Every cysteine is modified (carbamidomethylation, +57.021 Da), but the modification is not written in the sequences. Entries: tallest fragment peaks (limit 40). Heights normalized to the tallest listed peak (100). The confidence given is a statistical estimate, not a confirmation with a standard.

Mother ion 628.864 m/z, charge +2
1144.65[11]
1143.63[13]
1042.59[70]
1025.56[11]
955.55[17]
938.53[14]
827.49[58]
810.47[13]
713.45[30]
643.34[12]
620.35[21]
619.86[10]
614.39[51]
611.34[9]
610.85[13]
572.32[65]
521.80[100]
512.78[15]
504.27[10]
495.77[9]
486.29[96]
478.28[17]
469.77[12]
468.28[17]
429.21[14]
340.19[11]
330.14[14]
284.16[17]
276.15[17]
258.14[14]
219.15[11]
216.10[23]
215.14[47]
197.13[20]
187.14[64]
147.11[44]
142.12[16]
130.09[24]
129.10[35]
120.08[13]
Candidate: LTSQNVKPLEK, probability 0.99
Mods: none
Molecular formula: C55H97N15O18
Monoisotopic mass: 1255.7136 Da
Intensity explained: 92%
Bond coverage: 9 of 10
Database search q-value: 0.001
Taxon: Caenorhabditis elegans
Observed mass: 1255.713 Da
Peptide ends: one end was not made by the enzyme
Fragment annotation: y9++ 521.80 | y4+ 486.29 | y9+ 1042.59 | y10++ 572.32 | a2+ 187.14 | y7+ 827.49 | y5+ 614.39 | b2+ 215.14 | y1+ 147.11 | y1-H2O+ 129.10 | y6+ 713.45 | y1-NH3+ 130.09 | int(SQ) 216.10 | p-NH3++ 620.35 | b2-H2O+ 197.13 | b3-H2O+ 284.16 | y2+ 276.15 | y4-H2O+ 468.28 | y8+ 955.55 | y8++ 478.28 | y9-H2O++ 512.78 | int(SQNV) 429.21 | y2-H2O+ 258.14 | int(SQN) 330.14 | y8-NH3+ 938.53 | y10+ 1143.63 | y7-NH3+ 810.47 | b6+ 643.34 | y8-NH3++ 469.77 | int(PLE) 340.19 | y9-NH3+ 1025.56 | p-H2O++ 619.86

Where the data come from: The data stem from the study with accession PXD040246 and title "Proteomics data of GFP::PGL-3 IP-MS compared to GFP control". In terms of species, the sample is from Caenorhabditis elegans. The sample: material: embryos; treatment: heat stress (26 °C); extract: GFP-Trap immunoprecipitation. Proteolytic enzyme: trypsin. Spectra were acquired by HCD fragmentation; the instrument was Orbitrap Exploris 480.